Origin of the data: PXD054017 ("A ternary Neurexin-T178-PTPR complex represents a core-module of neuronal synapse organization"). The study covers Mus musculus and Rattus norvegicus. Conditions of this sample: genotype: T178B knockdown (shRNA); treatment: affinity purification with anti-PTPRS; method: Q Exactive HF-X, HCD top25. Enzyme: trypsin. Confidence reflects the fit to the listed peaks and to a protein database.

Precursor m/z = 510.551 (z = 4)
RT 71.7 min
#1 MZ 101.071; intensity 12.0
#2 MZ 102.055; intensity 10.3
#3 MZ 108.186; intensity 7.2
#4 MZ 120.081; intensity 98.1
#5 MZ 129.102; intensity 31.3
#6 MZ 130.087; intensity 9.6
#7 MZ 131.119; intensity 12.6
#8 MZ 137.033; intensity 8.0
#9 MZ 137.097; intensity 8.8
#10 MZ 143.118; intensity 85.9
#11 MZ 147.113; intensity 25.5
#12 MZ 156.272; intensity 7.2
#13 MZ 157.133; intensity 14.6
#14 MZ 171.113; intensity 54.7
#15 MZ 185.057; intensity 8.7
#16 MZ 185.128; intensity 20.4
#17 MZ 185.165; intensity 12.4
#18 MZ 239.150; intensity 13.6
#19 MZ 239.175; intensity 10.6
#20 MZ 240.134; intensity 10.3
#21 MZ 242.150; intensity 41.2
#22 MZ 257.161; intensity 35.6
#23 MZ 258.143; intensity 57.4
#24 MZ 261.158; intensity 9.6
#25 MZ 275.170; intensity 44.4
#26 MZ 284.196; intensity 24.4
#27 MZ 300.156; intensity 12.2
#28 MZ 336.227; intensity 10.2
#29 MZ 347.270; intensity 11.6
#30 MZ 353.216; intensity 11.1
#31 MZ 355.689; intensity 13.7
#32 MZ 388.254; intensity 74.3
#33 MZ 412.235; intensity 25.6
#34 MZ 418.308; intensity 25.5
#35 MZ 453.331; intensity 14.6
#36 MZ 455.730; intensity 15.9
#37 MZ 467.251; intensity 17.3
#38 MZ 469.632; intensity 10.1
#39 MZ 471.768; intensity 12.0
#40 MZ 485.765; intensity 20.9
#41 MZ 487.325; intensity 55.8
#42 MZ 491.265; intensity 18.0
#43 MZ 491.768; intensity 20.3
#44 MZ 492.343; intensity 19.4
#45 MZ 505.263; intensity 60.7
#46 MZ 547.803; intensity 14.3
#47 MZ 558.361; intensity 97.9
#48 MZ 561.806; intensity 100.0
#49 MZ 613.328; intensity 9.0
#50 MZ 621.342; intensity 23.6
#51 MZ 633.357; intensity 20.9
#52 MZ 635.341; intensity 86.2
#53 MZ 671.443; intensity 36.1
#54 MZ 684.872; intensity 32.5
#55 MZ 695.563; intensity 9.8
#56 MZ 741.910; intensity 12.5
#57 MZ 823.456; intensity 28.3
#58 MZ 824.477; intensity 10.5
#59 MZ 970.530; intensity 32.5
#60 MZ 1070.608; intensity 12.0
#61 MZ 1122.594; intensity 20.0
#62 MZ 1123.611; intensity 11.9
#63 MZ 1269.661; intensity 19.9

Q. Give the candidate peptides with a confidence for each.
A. GLEPGHRYVLFVLAVLQK, probability 0.99

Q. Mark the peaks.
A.
147.113 y1
275.170 y2
388.254 y3
487.325 y4
558.361 y5
671.443 y6
336.227 y6²⁺
171.113 b2
300.156 b3
455.730 b8²⁺
505.263 b9²⁺
1122.594 b10
561.806 b10²⁺
1269.661 b11
635.341 b11²⁺
684.872 b12²⁺
129.102 y1-H2O
130.087 y1-NH3
257.161 y2-H2O
258.143 y2-NH3
143.118 a2
157.133 internal LA-CO
185.128 internal LA
242.150 internal LQ
261.158 internal LF
284.196 internal VLA
101.071 imm. Q
102.055 imm. E
120.081 imm. F

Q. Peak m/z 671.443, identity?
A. The peak at m/z 671.443 is y6: the last 6 residues (LAVLQK), charge 1+.